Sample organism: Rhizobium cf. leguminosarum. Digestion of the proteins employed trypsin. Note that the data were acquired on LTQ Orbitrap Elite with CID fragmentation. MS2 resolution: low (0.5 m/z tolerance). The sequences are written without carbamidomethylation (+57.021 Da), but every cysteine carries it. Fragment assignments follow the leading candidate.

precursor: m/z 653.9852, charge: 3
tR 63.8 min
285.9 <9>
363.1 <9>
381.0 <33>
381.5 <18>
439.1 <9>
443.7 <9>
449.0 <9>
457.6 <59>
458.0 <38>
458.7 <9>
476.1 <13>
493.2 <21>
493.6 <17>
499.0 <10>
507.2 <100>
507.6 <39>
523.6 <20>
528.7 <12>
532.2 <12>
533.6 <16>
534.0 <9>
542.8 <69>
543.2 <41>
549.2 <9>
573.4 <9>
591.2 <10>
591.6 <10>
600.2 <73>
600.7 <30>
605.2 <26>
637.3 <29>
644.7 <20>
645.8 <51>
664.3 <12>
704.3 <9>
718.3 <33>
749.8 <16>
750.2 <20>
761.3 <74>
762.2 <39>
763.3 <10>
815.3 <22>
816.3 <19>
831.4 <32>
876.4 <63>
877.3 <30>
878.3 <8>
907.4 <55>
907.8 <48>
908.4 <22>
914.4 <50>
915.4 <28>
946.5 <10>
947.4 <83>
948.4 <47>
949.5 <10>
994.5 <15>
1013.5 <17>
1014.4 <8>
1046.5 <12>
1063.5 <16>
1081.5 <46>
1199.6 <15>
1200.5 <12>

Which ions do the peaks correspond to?
- y5, 549.2
- y6 +D, 664.3
- y7 +P, 761.3
- y8 +D, 876.4
- y9 +A, 947.4
- y10 +V, 1046.5
- y10 2+, 523.6
- y11 2+ +V, 573.4
- y12 2+ +Q, 637.3
- b7, 815.3
- b8 +V, 914.4
- b8 2+, 457.6
- b9 +V, 1013.5
- b9 2+, 507.2
- b10 2+ +A, 542.8
- b11 +D, 1199.6
- b11 2+, 600.2
- b14 2+ +PDS, 750.2
- b17 2+ +PAF, 907.4
- y5-NH3, 532.2
- b11-H2O 2+, 591.2
- y7 M+1, 762.2
- y8 M+1, 877.3
- b8 M+1, 915.4
- y9 M+1, 948.4
- b9 M+1, 1014.4
- b11 M+1, 1200.5

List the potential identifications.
{"DHYGITQVVADPDSPAFK": "high, 99%"}

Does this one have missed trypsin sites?
No.

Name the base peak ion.
The peak at m/z 507.2 comes from b9 2+, that is, the first 9 residues (DHYGITQVV), charge 2+.